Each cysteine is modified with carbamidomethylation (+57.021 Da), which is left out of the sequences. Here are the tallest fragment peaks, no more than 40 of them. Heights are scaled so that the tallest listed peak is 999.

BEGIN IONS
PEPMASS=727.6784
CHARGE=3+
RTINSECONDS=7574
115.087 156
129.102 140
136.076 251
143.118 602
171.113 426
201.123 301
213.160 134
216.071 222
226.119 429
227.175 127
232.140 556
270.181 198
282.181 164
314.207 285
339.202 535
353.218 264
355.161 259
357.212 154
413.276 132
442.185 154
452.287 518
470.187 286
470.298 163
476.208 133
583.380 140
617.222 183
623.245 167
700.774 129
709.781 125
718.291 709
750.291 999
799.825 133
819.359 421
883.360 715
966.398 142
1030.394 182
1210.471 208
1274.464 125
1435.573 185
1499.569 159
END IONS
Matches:
1) GIVSIIVPQEDM[Oxidation]PYM[Oxidation]EDGR: confident, 99%
Calculated monoisotopic mass: 2180.0130 Da; Precursor mass error: +0.2 ppm; Cleavages seen: 12 of 18; Protein match: DNA-directed RNA polymerase subunit beta (rpoB, B9L7J6)
Interpreted peaks: 136.076 [Imm-Y], 143.118 [a2], 171.113 [b2], 201.123 [int. SI], 213.160 [int. IV], 226.119 [int. PQ], 227.175 [int. II], 232.140 [y2], 270.181 [b3], 314.207 [int. SII], 339.202 [b4-H2O], 355.161 [int. PQE], 357.212 [b4], 413.276 [int. IVSI], 442.185 [y7^2+], 452.287 [b5-H2O], 470.187 [int. PQED], 470.298 [b5], 476.208 [y4], 583.380 [b6], 617.222 [int. PQEDM[Oxidation]], 623.245 [y5], 718.291 [y12-CH4SO^2+], 750.291 [y12^2+], 799.825 [y13^2+], 819.359 [y7-CH4SO], 883.360 [y7], 966.398 [y8-CH4SO], 1030.394 [y8], 1210.471 [y10-CH4SO], 1274.464 [y10], 1435.573 [y12-CH4SO], 1499.569 [y12]

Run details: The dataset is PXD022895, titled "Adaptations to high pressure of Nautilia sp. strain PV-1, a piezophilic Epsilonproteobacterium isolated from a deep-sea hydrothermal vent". Derived from Nautilia sp. PV-1. Conditions of this sample: strain: PV-1; material: cells; genome: NZ_CP026530. For digestion, trypsin was used. The instrument was Q Exactive HF.